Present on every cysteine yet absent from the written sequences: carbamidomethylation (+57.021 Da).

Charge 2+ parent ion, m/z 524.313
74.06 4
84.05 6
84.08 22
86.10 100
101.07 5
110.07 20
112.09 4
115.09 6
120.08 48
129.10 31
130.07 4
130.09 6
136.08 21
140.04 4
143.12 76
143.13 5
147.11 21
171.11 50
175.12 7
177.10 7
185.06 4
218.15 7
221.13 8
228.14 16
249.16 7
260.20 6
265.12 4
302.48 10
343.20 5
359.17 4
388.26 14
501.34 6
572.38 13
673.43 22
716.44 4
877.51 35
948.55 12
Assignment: VAGFTALGIAK
Estimated probability: 99%
Lower-ranked matches: none
Modifications: none
Formula: C49H82N12O13
Calculated mass: 1046.6124 Da
Intensity explained: 78%
Backbone bonds with an ion: 9 of 10
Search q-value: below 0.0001
Stretches of unproven order: G8-I9
Labelled peaks:
- 74.06: immonium T
- 84.08: immonium K-NH3
- 86.10: immonium L/I
- 120.08: immonium F
- 129.10: y1-H2O
- 130.09: y1-NH3
- 143.12: a2
- 147.11: y1
- 171.11: b2
- 218.15: y2
- 228.14: b3
- 343.20: TALG internal
- 388.26: y4
- 501.34: y5
- 572.38: y6
- 673.43: y7
- 877.51: y9
- 948.55: y10

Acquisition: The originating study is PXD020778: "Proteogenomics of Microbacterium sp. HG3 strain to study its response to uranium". Taxonomy: Microbacterium sp. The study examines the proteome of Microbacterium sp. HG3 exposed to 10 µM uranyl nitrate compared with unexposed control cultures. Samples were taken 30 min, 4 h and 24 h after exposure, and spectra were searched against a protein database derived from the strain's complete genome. The sample: strain: HG3. Protease for the digest: trypsin. The instrument in this experiment was Q Exactive HF.